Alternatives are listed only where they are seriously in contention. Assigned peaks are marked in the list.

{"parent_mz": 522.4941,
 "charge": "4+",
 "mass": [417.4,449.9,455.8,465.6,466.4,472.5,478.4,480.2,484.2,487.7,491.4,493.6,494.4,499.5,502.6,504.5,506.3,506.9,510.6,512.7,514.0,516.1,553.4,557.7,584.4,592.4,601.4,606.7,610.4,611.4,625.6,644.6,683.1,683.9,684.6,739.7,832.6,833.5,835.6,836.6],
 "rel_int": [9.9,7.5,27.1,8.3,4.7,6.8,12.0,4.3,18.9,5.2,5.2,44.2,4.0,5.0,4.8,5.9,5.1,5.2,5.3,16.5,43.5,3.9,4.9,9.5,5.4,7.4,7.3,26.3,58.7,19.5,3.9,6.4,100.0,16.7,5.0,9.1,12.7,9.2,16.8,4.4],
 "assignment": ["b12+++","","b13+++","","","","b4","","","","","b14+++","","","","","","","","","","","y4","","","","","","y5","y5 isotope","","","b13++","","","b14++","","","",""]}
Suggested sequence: KHDPTQADGQGNDLGSQYR
Conf.: weak, 45%
Competing matches: KHDPTQADGQGNDIGSQYR (weak, 45%)
The I/L forms fit the peaks equally well.
Precursor neutral mass: 2085.947 Da

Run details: The sample was sourced from Selaginella moellendorffii. The sample: run type: fraction series; material: green tissue; extract: native protein extract, size exclusion chromatography; fraction: SEC fraction 26. Proteins were cut into peptides with trypsin. Mass spectrometer used: Orbitrap Fusion Lumos. Low-resolution MS/MS; allow 0.5 m/z on fragment masses.